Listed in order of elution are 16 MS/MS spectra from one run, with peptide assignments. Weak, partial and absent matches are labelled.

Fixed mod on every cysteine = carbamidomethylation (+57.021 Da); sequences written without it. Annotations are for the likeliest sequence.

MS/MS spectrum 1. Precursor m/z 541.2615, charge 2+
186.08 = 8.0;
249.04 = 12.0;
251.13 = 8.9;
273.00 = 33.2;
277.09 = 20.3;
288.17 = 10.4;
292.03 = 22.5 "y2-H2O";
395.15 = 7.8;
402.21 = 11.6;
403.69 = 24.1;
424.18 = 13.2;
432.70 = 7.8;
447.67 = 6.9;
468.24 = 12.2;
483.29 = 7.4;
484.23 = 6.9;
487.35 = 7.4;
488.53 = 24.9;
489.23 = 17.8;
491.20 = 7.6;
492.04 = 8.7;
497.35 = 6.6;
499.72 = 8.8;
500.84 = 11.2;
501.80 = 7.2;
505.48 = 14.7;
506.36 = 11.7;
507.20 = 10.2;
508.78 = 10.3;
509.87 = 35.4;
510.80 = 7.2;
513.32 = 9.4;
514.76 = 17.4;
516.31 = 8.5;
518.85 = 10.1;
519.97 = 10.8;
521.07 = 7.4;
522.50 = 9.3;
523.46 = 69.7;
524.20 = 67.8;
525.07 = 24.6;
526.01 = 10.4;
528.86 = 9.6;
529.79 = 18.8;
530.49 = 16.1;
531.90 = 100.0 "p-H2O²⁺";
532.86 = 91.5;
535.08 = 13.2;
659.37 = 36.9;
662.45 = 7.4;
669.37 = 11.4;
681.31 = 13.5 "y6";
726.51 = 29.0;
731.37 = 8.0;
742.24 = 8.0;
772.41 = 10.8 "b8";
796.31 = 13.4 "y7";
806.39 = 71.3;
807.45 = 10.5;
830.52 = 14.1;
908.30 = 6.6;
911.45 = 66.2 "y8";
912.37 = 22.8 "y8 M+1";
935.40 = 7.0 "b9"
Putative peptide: AVDDGVNTYK, probability 0.95

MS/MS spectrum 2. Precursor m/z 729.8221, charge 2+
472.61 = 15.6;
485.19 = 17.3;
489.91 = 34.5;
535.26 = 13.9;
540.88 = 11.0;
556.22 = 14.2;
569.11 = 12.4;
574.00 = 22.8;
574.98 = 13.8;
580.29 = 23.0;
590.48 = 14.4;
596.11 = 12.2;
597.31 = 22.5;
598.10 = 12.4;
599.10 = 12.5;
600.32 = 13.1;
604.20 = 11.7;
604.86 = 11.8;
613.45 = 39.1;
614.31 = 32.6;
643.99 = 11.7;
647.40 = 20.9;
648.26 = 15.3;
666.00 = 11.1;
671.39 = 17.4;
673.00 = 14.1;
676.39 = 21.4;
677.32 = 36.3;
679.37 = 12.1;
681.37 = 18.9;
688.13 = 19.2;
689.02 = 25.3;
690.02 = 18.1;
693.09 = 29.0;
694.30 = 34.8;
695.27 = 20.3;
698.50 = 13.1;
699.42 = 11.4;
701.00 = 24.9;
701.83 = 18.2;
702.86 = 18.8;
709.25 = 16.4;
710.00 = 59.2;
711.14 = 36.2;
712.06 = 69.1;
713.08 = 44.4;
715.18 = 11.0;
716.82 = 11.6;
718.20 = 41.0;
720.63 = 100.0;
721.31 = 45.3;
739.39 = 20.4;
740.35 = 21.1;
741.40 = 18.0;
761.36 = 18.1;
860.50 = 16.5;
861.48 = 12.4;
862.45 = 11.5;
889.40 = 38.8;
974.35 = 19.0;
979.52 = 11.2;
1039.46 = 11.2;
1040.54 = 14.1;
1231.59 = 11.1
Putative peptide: none found

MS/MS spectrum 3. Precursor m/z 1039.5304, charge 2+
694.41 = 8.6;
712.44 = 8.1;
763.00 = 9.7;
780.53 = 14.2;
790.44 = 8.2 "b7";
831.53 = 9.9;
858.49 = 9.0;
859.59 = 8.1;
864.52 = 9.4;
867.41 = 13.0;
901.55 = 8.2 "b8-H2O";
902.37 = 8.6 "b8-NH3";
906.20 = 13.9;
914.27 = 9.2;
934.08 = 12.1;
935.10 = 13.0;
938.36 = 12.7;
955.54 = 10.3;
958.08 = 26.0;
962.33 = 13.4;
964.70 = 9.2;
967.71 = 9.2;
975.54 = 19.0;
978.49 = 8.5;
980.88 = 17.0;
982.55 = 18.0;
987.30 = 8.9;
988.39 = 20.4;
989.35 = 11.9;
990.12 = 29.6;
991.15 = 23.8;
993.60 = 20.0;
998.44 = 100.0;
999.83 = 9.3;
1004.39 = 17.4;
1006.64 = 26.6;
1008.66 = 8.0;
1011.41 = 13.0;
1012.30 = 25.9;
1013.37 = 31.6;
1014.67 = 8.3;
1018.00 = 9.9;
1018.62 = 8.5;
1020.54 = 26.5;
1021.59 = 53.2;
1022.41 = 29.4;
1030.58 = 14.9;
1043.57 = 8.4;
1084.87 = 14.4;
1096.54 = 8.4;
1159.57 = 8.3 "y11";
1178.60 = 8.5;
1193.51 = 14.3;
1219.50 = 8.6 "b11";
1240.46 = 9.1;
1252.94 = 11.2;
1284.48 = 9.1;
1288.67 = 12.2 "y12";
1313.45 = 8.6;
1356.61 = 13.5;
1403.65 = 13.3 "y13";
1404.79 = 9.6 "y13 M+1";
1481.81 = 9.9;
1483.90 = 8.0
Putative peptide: FSAQIKDEEGNPAFAIVNK, probability 0.90

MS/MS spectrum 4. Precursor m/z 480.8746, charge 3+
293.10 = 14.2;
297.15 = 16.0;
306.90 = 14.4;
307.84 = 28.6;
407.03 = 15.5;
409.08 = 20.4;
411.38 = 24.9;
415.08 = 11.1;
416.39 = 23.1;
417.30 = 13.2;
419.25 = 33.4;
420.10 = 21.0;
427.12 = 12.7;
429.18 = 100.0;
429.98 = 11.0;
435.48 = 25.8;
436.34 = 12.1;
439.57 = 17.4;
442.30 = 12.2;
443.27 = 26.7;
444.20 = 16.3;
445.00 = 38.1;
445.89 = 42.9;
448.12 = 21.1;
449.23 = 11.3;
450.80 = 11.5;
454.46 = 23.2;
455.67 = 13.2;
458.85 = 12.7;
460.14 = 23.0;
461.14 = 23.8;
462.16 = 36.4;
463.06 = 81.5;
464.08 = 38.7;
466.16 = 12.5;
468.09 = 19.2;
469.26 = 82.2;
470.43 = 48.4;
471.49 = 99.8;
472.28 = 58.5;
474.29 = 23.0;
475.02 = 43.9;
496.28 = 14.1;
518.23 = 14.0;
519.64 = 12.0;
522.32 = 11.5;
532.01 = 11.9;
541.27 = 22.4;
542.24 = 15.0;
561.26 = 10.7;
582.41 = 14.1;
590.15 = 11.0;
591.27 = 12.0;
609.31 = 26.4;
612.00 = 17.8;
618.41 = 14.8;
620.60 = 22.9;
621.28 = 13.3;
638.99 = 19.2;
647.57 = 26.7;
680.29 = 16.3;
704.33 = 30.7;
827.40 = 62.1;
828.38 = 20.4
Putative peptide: none found

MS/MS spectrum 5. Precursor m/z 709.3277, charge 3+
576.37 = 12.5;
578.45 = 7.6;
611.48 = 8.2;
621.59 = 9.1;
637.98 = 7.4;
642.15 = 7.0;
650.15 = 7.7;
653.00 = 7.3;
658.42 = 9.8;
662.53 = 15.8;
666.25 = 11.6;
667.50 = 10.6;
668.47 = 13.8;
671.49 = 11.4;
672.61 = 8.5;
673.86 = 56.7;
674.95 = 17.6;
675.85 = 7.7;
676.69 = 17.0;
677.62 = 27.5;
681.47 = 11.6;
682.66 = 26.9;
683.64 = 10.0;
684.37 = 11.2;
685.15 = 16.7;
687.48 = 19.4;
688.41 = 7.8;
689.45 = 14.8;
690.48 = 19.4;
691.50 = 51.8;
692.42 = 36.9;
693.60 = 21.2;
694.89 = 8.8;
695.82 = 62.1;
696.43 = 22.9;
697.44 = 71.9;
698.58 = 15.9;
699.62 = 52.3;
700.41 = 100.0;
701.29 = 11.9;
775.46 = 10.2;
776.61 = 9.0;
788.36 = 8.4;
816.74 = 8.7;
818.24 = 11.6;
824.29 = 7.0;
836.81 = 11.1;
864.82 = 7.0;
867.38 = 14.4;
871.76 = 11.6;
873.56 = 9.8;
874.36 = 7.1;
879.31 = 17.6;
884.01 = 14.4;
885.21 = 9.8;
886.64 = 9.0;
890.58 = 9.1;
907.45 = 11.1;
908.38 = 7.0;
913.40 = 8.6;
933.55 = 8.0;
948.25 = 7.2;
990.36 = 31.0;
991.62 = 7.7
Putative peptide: unidentified

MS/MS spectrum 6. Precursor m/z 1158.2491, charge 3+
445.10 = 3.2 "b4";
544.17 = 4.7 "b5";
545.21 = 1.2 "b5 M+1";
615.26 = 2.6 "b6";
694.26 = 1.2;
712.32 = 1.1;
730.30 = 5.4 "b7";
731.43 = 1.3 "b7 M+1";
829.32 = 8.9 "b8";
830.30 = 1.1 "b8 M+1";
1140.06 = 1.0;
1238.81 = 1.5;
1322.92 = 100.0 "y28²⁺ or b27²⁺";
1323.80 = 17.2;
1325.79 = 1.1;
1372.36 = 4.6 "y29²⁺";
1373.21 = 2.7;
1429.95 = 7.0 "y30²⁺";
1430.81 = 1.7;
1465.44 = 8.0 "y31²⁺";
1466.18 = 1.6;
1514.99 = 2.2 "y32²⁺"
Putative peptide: (ac)-STDVVADVPAPEVAAAADPVVETTAEPAAGDAKPAK, probability 0.60

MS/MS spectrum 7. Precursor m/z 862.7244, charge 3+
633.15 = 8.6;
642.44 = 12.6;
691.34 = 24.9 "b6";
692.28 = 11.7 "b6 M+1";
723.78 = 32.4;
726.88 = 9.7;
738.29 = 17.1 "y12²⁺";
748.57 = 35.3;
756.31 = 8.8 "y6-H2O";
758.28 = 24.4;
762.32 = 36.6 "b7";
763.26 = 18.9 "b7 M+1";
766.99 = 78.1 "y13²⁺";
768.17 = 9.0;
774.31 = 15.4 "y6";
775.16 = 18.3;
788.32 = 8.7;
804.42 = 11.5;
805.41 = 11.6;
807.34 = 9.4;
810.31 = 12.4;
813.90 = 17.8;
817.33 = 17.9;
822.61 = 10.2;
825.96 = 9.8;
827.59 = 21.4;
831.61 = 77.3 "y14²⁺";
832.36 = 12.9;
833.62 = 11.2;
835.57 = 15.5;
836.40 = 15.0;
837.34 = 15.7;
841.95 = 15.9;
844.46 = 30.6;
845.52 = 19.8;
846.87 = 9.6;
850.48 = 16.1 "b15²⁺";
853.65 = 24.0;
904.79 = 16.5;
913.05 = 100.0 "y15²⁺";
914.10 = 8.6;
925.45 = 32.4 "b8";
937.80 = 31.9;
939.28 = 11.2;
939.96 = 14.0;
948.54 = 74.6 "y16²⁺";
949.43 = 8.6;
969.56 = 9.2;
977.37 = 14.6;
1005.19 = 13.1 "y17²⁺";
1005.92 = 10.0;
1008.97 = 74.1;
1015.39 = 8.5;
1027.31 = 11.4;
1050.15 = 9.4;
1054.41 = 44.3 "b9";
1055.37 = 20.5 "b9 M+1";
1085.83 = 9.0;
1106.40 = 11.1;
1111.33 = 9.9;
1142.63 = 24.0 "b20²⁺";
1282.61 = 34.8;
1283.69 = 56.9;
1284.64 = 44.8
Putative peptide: LGEDYIAYEGPDFNDLDENLQR, probability 0.90

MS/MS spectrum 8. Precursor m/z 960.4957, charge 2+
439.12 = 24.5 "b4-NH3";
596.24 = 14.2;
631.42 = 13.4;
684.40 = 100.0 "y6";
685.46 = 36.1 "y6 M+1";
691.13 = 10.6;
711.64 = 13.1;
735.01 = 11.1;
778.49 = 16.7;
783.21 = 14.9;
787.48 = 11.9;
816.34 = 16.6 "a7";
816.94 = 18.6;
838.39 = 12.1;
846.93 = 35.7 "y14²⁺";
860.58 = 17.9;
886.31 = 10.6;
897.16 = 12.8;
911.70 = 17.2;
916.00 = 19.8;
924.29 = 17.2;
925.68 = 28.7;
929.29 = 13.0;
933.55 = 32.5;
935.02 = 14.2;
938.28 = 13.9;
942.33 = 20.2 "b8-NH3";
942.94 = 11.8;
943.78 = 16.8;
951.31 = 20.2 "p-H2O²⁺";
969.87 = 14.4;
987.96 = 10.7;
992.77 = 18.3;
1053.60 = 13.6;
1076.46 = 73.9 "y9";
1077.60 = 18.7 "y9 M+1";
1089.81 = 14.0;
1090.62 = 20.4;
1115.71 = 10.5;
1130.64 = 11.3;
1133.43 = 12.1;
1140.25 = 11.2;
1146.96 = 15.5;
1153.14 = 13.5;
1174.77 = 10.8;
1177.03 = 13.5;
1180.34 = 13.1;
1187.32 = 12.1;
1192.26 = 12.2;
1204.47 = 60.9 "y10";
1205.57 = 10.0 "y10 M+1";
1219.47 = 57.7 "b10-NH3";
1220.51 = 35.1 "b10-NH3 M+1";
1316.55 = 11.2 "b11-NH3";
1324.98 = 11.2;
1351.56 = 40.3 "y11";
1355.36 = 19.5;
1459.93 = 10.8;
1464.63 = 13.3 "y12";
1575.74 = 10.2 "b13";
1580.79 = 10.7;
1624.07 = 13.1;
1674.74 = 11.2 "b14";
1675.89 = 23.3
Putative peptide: QVLDLFQDNYPELVAR, probability 0.99

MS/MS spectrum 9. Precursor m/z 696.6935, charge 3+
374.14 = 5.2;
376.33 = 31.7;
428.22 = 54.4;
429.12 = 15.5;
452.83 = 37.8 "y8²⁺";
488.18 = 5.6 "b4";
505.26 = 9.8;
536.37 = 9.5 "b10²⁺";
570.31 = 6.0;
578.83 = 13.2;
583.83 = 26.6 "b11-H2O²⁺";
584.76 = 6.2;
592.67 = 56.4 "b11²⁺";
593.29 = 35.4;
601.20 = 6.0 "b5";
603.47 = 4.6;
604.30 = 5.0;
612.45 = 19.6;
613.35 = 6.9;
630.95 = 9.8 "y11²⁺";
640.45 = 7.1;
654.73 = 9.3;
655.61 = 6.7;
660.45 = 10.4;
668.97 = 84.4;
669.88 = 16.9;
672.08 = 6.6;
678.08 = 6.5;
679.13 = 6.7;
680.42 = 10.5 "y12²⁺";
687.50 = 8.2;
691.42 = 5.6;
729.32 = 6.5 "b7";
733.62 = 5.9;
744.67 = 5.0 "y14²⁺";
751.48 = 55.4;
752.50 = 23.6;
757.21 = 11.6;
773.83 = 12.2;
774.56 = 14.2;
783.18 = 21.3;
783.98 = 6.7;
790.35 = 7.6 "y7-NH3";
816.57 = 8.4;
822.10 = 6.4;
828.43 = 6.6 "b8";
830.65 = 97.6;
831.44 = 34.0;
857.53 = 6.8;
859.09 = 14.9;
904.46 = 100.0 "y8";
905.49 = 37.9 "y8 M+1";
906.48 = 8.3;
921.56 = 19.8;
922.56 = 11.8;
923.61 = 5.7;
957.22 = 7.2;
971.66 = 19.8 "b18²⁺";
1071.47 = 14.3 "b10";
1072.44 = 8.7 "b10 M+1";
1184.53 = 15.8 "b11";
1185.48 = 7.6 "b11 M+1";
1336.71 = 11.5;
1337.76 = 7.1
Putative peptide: MLNEIGAVENIPDFIEGVK, probability 0.90

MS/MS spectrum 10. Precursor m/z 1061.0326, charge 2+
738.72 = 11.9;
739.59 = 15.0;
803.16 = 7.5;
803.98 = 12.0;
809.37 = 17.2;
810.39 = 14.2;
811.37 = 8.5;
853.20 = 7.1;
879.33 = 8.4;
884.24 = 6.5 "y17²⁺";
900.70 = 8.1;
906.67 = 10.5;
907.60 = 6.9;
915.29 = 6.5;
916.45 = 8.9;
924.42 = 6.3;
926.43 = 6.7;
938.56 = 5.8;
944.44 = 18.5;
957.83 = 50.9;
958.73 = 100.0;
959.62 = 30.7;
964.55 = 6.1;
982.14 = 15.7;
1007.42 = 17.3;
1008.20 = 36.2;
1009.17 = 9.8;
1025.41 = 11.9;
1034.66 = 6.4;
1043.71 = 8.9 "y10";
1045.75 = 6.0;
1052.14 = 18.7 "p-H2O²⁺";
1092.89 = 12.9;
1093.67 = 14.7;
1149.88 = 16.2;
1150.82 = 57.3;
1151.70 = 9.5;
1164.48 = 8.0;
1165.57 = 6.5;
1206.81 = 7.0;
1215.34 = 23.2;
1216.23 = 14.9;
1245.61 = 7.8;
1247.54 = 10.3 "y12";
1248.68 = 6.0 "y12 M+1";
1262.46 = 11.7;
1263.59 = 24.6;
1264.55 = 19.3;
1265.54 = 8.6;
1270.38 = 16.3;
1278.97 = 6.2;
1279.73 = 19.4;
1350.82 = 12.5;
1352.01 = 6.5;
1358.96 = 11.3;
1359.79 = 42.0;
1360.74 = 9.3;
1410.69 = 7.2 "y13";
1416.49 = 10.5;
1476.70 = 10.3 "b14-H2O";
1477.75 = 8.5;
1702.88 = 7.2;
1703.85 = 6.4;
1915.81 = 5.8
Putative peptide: QLIGPAMYFGLMGDGQPIGR, probability 0.60; alternatively IPQSNNGM(ox)NPGAAAEVGRPPK, probability 0.15

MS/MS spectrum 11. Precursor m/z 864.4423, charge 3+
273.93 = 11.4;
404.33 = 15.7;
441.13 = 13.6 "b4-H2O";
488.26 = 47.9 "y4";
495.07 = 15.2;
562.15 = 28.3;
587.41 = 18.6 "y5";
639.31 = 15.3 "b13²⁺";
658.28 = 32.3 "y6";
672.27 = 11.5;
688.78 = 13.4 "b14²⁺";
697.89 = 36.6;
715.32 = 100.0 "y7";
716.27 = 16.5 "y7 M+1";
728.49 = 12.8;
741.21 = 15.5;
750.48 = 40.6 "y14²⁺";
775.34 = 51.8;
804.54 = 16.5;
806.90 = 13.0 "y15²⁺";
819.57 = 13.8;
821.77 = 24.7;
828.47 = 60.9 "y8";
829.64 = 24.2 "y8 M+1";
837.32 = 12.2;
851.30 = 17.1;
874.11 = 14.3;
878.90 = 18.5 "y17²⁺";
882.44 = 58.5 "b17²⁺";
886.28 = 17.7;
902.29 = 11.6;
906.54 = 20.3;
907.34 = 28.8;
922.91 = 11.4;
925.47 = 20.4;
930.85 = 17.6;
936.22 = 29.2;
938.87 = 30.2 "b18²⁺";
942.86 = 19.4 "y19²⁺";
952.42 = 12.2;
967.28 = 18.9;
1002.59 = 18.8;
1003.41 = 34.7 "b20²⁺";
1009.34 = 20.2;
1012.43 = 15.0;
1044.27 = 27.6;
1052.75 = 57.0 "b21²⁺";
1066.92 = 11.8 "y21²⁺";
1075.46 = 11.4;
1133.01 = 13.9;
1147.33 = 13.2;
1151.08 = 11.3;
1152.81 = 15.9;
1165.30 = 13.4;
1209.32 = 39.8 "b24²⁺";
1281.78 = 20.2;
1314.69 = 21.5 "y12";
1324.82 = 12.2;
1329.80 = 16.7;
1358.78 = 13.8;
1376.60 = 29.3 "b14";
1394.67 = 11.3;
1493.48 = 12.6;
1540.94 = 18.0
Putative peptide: ITDEFTGAGSIGQVCQVIGAVVDVR, probability 0.99

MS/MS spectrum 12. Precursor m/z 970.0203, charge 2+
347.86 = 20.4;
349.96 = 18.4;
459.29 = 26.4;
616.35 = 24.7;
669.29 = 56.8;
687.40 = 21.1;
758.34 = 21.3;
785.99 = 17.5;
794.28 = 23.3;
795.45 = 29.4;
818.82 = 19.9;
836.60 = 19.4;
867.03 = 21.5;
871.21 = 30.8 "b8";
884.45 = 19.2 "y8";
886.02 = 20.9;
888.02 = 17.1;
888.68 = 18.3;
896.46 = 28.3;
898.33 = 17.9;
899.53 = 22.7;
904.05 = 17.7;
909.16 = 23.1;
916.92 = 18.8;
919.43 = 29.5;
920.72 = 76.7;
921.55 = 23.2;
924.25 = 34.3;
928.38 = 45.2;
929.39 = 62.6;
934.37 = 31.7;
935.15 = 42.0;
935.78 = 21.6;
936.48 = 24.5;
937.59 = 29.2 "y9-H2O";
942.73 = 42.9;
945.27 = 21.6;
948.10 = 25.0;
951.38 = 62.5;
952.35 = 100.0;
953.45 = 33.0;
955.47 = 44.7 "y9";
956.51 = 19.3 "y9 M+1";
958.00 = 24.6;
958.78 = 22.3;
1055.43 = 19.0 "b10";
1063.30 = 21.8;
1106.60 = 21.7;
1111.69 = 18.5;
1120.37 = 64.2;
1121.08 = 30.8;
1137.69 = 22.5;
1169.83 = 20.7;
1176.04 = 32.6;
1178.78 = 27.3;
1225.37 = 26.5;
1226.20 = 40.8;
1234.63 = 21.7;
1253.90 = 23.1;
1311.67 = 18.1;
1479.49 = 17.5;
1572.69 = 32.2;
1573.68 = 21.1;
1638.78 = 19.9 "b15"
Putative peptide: SIALDIEELADNLQLGPK, probability 0.25; alternatively TFVLDFASEGLAAGVEALK isolated at M+1, probability 0.10

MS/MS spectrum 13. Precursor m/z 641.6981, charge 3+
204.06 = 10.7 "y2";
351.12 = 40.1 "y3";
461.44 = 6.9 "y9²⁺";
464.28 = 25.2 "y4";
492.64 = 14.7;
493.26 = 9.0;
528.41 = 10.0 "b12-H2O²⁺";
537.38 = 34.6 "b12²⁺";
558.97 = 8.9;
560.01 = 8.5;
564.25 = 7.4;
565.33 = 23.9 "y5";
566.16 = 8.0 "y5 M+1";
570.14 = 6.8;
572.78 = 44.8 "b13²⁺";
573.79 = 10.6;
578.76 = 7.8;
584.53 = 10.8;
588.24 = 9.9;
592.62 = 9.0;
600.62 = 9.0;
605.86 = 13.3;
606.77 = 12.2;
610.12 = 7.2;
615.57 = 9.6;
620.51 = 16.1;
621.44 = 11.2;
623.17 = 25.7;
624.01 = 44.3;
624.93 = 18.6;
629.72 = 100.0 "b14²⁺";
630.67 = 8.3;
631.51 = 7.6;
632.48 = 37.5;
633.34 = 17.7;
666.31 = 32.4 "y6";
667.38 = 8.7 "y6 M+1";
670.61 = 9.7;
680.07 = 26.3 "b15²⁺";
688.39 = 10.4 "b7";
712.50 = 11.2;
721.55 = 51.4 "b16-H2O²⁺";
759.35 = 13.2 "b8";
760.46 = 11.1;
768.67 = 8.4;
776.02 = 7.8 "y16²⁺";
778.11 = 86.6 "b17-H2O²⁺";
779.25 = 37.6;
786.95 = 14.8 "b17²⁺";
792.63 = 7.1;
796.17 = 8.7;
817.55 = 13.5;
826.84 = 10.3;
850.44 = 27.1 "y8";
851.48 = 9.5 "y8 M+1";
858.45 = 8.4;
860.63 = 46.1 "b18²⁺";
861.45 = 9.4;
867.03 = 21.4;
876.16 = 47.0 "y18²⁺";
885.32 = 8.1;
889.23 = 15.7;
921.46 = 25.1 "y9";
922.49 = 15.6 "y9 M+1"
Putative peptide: TAVTTTLAGSVAALTTLFGK, probability 0.99

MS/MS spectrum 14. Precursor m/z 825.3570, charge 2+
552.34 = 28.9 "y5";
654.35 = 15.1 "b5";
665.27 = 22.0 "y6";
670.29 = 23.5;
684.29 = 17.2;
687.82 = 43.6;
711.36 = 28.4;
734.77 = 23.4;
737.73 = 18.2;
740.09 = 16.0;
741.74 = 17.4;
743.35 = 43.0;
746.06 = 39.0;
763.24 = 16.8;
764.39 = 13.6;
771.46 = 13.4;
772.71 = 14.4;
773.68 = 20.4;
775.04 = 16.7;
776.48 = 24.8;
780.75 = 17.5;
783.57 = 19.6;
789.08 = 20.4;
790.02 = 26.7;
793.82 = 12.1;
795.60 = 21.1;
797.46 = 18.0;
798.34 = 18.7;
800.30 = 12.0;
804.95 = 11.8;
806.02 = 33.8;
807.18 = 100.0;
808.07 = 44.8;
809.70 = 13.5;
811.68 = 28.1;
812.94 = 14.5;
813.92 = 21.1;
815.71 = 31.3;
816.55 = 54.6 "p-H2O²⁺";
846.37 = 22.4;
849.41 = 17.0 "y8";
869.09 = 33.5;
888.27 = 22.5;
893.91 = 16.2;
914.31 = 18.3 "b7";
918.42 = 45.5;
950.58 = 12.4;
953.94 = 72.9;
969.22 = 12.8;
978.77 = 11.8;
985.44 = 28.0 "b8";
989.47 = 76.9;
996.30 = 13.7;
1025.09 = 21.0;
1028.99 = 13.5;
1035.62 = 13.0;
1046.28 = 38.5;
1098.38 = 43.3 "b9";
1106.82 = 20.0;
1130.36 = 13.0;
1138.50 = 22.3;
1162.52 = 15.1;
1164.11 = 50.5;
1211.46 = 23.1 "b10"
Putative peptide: DYEDMM(ox)LALLGAEY, probability 0.85

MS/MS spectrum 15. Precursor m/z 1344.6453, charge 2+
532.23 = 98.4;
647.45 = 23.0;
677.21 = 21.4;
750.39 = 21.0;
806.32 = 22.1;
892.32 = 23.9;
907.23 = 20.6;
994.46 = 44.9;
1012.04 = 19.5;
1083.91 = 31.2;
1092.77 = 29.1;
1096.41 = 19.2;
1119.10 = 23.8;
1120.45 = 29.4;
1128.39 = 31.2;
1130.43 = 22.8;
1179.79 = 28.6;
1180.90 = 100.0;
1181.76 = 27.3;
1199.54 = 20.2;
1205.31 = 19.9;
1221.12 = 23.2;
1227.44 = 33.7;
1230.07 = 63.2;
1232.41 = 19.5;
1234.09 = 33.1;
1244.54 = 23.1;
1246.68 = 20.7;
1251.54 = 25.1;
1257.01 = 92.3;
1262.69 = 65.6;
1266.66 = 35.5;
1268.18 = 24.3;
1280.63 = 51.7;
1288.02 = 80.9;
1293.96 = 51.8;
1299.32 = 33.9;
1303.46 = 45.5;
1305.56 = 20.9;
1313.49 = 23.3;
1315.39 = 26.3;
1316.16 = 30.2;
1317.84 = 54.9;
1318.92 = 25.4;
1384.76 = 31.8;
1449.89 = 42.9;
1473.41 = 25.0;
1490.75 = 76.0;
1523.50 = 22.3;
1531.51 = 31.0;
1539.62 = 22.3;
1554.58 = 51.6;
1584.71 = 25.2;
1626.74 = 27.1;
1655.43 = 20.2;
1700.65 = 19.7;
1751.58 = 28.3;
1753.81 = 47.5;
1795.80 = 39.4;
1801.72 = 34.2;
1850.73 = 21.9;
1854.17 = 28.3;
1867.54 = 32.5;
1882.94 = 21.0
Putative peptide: not identified

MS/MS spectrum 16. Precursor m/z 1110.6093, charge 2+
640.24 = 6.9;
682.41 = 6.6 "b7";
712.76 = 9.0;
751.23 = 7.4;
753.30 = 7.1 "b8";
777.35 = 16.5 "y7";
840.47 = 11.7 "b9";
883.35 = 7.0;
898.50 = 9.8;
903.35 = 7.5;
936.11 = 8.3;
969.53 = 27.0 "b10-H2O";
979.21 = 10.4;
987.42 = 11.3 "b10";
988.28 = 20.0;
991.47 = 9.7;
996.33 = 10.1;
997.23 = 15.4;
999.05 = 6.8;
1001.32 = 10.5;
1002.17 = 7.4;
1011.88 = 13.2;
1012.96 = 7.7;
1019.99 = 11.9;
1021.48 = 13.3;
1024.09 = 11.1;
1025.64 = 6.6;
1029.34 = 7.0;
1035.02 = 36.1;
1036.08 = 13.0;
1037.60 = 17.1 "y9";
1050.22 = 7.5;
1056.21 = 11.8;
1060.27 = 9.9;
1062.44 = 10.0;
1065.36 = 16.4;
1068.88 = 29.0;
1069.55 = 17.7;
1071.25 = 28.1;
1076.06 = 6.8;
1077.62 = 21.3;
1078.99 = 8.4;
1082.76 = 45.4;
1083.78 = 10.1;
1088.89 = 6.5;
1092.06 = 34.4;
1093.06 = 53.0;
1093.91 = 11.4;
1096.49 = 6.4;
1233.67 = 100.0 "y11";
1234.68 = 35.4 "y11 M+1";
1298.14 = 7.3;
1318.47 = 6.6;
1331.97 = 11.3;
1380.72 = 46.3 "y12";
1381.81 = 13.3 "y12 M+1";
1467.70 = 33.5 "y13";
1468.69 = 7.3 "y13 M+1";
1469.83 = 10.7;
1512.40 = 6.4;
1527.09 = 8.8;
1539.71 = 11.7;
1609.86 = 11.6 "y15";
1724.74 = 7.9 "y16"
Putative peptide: VVALLDAASFPVLFDTSLVDK, probability 0.90

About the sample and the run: Enzyme used for proteolysis: trypsin. Fragmented by CID. MS2 resolution: low (0.5 m/z tolerance).